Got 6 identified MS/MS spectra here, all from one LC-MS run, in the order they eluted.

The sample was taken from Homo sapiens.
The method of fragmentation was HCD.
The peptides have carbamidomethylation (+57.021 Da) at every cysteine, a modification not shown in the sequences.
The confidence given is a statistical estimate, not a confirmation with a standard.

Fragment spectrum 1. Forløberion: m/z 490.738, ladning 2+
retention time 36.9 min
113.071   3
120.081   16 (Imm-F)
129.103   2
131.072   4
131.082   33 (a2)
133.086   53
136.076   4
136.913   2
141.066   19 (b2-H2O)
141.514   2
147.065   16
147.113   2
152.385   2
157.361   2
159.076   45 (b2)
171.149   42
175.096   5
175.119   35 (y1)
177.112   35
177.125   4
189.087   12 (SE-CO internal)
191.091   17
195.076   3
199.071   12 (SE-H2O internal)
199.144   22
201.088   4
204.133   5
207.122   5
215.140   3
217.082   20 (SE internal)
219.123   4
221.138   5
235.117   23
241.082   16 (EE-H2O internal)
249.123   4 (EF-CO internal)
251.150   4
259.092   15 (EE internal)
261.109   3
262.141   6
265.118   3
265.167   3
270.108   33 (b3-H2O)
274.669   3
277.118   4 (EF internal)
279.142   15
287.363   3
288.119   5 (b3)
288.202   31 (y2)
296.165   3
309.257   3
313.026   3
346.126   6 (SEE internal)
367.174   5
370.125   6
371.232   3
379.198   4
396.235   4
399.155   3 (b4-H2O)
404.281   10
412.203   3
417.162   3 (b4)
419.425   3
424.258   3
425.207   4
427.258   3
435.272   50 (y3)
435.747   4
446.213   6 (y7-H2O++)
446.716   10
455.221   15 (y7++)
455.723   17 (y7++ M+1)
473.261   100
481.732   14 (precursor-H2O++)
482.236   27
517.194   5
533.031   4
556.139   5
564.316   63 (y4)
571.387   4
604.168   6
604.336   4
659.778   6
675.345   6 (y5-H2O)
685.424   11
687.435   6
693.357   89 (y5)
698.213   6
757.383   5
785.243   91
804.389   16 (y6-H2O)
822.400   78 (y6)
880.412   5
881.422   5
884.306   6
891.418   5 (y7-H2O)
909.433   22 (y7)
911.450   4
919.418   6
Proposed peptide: ASEEEFLR (99%)

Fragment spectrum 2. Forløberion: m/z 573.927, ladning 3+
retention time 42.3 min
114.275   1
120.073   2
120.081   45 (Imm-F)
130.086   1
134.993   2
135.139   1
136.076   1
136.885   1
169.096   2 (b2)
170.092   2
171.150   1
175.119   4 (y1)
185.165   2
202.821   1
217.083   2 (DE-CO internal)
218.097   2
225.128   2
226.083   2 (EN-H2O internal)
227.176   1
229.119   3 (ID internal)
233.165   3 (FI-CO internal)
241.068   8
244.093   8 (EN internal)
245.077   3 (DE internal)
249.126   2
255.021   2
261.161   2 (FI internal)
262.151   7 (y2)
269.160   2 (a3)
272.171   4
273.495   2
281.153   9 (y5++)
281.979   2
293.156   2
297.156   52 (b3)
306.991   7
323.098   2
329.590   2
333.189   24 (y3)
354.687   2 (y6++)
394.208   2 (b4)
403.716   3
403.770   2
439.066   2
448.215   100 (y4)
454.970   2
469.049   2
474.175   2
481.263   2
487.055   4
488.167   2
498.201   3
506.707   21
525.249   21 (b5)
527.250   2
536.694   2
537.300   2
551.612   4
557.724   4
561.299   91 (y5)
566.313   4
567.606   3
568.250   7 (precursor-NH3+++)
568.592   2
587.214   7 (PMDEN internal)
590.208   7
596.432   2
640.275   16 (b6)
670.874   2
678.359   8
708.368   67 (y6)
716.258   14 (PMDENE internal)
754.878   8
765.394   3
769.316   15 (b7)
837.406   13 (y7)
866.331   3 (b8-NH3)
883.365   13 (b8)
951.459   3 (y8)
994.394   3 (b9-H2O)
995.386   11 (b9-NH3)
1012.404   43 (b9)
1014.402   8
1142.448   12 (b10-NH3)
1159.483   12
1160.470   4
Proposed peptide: PAQPMDENEFIDASR (99%)

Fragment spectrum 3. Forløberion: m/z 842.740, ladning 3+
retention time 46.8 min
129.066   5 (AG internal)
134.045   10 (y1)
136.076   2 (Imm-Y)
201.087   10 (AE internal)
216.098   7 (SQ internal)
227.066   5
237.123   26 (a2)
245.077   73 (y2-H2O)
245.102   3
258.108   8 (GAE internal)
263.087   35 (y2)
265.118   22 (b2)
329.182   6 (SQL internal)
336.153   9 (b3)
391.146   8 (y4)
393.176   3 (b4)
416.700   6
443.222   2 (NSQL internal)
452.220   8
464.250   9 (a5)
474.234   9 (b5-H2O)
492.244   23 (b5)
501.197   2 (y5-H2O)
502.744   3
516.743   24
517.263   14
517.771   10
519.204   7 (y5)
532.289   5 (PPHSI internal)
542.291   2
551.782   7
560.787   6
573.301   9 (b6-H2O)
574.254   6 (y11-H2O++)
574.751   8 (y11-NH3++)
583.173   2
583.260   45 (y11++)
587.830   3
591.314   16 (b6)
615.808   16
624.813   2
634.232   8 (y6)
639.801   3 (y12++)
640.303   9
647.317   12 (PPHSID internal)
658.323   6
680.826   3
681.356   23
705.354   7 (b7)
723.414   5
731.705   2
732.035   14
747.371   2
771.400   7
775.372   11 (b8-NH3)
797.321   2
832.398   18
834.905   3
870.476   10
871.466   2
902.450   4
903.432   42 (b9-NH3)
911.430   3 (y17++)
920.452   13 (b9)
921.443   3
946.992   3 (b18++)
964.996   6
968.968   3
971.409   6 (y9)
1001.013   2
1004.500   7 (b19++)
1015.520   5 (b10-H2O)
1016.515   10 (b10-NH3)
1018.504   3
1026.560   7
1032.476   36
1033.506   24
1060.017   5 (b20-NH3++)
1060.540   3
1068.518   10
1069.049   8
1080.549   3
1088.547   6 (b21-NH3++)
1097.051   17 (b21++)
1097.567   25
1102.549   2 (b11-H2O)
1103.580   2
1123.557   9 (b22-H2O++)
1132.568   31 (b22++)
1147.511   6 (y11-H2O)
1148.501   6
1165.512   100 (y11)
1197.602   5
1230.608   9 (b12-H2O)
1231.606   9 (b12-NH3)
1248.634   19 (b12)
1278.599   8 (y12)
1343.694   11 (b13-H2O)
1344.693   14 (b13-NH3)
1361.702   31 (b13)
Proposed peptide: TYAGVVNSQLSQLPPHSIDQGAED (99%)

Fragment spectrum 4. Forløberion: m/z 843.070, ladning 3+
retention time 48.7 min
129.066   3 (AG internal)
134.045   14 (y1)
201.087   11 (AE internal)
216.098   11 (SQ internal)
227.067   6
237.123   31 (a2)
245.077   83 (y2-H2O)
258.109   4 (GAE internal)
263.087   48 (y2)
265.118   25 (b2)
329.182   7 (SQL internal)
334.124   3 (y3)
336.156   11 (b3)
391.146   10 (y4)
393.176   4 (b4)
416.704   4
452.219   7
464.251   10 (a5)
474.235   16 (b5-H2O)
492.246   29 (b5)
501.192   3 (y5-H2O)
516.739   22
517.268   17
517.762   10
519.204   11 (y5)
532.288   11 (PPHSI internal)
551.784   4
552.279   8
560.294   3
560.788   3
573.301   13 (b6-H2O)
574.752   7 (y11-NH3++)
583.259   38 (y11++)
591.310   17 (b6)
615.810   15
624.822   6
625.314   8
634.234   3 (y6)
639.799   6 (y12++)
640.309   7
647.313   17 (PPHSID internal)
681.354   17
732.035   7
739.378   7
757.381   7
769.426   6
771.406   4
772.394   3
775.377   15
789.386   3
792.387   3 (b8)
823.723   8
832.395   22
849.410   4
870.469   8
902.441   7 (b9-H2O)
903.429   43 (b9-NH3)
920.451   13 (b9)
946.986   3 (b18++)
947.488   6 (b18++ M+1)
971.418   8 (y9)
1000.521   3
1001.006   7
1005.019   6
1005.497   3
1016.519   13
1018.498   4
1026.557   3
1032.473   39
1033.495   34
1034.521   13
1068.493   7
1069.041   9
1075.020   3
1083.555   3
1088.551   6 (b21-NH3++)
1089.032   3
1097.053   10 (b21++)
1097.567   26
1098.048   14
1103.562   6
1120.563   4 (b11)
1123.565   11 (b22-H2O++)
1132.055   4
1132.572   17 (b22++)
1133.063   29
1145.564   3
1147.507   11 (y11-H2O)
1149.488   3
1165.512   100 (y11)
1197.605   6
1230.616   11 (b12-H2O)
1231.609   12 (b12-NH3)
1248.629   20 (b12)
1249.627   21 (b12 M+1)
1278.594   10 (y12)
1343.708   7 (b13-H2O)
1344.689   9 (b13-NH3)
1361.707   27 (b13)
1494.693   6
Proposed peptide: TYAGVVNSQLSQLPPHSIDQGAED as its M+1 isotope (85%)

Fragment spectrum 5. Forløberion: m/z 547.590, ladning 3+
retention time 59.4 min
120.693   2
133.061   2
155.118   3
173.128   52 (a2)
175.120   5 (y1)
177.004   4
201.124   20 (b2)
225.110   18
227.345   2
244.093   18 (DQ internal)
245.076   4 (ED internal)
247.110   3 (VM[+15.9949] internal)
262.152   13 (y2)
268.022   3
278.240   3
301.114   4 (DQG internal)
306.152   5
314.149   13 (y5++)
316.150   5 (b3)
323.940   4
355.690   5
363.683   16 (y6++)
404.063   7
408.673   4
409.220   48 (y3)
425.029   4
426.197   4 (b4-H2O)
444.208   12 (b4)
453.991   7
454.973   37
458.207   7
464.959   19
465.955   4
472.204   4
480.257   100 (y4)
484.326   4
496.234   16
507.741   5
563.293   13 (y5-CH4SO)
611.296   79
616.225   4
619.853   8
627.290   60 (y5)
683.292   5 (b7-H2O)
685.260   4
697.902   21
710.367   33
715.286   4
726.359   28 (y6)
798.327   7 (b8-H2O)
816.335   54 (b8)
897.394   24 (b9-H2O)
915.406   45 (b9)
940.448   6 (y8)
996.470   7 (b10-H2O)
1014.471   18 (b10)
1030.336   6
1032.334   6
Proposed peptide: SIDQGAEDVVM[+15.9949]AFSR (99%)

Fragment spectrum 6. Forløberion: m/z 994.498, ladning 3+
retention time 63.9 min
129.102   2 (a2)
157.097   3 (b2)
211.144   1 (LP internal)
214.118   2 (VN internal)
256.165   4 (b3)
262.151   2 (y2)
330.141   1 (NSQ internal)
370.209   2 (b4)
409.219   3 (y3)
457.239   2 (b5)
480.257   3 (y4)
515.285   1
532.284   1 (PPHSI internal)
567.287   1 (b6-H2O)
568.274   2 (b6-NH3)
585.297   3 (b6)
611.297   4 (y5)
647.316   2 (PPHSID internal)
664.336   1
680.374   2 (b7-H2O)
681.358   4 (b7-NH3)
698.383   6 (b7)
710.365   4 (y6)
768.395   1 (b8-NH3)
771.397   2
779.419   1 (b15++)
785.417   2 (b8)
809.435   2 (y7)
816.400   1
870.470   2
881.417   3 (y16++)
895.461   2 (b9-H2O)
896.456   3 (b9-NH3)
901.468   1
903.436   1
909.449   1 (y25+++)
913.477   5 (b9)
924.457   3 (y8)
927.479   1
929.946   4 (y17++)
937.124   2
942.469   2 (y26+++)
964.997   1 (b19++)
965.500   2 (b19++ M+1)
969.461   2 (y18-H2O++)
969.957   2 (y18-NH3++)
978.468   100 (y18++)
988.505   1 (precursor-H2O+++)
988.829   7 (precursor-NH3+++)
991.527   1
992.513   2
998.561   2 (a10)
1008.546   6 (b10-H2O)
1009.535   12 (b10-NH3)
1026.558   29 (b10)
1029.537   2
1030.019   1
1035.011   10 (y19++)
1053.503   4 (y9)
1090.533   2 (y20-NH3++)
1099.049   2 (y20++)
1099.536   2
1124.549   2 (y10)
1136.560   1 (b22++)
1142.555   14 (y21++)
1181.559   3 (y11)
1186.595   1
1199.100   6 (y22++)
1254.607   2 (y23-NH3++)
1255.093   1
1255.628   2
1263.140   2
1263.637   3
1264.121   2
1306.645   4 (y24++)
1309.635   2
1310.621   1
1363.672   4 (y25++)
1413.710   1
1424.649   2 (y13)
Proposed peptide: GVVNSQLSQLPPHSIDQGAEDVVMAFSR (99%)